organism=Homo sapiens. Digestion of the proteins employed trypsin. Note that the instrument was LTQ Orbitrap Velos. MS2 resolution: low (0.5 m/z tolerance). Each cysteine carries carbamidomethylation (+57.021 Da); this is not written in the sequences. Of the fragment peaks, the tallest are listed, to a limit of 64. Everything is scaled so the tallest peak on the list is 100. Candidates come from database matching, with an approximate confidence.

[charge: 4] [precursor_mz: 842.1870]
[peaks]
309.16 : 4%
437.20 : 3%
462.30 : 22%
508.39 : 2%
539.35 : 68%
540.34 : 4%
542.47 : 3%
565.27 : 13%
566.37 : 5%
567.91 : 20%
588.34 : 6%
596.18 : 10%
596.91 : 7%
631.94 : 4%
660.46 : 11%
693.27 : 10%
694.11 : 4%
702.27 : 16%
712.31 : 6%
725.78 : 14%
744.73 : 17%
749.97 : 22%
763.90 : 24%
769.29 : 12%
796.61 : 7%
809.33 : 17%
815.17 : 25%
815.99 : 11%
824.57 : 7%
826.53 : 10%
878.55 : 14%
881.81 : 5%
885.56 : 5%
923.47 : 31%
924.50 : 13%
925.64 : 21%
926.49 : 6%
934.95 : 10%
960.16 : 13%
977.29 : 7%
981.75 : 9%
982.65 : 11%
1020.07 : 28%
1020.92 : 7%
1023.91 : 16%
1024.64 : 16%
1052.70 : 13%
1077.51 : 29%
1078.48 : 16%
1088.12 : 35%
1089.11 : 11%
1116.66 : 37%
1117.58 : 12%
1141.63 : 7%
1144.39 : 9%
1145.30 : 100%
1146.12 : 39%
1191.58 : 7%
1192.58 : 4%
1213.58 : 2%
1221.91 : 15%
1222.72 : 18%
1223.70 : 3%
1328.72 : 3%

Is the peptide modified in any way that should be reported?
Reportable modification: yes; a heavy SILAC label on R1, a heavy SILAC label on K2 and a heavy SILAC label on K33.

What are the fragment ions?
y3 = 309.16, y4 = 437.20, y10++ = 462.30, y5 = 508.39, y12++ = 539.35, y6 = 565.27, y6 13C = 566.37, y13++ = 567.91, b9++ = 588.34, y15++ = 631.94, y16++ = 660.46, b18+++ = 702.27, y7 = 712.31, b19+++ = 725.78, b12++ = 749.97, b21+++ = 763.90, y8 = 769.29, y9-NH3 or b23-H2O+++ = 809.33, b23+++ = 815.17, y9 = 826.53, b15++ = 878.55, y10 = 923.47, y10 13C = 924.50, y21-H2O++ = 925.64, y21++ or b27+++ = 934.95, b16++ = 960.16, b30+++ = 1020.07, b17++ = 1023.91, b18++ = 1052.70, y12 = 1077.51, y12 13C = 1078.48, b19++ = 1088.12, b20++ or y13-H2O = 1116.66, b21++ = 1145.30, y14 = 1191.58, y14 13C = 1192.58

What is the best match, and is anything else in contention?
- R[Label:13C(6)15N(4)]K[Label:13C(6)15N(2)]ELEQVCNPIISGLYQGAGGPGPGGFGAQGPK[Label:13C(6)15N(2)], 99%